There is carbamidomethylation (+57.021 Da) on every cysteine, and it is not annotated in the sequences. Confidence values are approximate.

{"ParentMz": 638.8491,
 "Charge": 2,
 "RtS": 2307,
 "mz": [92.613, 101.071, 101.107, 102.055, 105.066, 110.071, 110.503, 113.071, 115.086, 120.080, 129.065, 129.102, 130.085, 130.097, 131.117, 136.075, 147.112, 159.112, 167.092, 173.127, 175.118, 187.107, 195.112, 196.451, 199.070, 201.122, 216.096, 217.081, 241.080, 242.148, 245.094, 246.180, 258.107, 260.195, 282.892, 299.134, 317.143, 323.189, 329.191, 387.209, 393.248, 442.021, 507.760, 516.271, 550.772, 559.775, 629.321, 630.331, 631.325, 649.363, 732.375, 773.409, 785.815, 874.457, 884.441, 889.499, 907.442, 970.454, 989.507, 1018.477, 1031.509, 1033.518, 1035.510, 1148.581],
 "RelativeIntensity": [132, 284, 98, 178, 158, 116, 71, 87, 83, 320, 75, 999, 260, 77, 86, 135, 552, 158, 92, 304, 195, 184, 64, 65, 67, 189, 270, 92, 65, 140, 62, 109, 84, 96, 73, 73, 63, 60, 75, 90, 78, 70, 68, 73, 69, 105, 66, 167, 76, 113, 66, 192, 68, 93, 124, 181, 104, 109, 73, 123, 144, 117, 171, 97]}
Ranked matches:
  KLQEEGAQFVK | 99%
Calculated mass: 1275.6823 Da
Mass error: +1.1 ppm
Explained intensity: 45%
Backbone bonds with an ion: 7 of 10
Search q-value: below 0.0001
Precursor neutral mass: 1275.684 Da
Order taken from the database: G6-Q8
Ions assigned:
147.112 → y1
246.180 → y2
393.248 → y3
649.363 → y6
907.442 → y8
1035.510 → y9
1148.581 → y10
884.441 → b8
1031.509 → b9
129.102 → y1-H2O
130.085 → y1-NH3
1018.477 → y9-NH3
101.107 → a1
630.331 → parent-NH3^2
258.107 → int EGA
101.071 → immonium Q
102.055 → immonium E
120.080 → immonium F

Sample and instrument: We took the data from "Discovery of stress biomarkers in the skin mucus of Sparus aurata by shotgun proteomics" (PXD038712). Biological source: Sparus aurata. The sample: material: skin mucus; treatment: hypoxia. The proteins had been digested by trypsin. Data acquired on Q Exactive.